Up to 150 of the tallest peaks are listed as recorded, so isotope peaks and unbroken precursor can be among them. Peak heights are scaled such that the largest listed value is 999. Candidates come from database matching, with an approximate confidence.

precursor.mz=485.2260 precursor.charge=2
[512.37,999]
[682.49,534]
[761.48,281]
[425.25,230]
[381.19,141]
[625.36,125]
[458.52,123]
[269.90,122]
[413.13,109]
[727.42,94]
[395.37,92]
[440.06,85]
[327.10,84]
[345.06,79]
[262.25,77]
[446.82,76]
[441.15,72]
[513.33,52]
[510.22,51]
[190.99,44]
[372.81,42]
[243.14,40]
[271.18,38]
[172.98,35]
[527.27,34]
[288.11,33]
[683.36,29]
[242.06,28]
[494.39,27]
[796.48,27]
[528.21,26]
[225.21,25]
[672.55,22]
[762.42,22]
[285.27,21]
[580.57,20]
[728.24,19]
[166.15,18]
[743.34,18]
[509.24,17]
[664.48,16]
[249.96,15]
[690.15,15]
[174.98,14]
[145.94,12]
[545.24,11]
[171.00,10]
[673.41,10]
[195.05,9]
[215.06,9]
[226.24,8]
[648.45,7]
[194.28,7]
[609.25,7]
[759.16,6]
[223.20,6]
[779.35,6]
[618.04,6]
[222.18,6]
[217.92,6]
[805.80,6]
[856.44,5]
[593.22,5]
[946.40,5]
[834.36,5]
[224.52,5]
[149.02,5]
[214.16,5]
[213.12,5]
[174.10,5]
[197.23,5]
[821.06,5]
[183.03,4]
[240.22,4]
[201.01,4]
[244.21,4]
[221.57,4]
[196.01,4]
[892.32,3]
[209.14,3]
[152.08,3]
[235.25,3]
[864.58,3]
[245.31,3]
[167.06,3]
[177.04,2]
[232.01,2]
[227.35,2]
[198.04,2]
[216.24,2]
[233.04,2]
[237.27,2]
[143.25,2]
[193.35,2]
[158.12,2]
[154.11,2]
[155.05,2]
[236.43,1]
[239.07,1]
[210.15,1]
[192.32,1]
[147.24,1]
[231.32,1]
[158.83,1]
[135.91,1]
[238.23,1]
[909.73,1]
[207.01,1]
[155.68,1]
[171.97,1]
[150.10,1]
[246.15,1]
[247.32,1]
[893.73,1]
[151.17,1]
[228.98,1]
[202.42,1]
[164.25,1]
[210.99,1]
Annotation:
512.37  y4
682.49  y6
425.25  y3
625.36  y5
458.52  b4
327.10  b3-H2O
345.06  b3
262.25  y2
513.33  y4 13C
271.18  b2-NH3
527.27  b5-H2O
288.11  b2
683.36  y6 13C
494.39  y4-H2O
796.48  y7
Candidates, best first: {"[Acetyl]-MNGLSYSR": 0.65}
Observed mass: 968.437 Da

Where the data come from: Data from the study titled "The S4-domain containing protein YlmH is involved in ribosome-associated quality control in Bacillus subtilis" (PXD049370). Source organism: Bacillus subtilis subsp. subtilis str. 168. FLAG-tagged protein pulled down with anti-FLAG M2 beads from LB-grown cells, SDS-PAGE, in-gel trypsin digestion, C18 cleanup; Easy-nLC 1200, 50 cm C18 column, 60 min gradient, Q Exactive Plus, HCD, label-free. Recorded for this sample: strain: 168; material: cells; medium: LB; extract: anti-FLAG affinity pull-down, in-gel tryptic digest. For digestion, trypsin was used. The instrument was Q Exactive Plus. Fragment masses are of low resolution, good to about 0.5 m/z.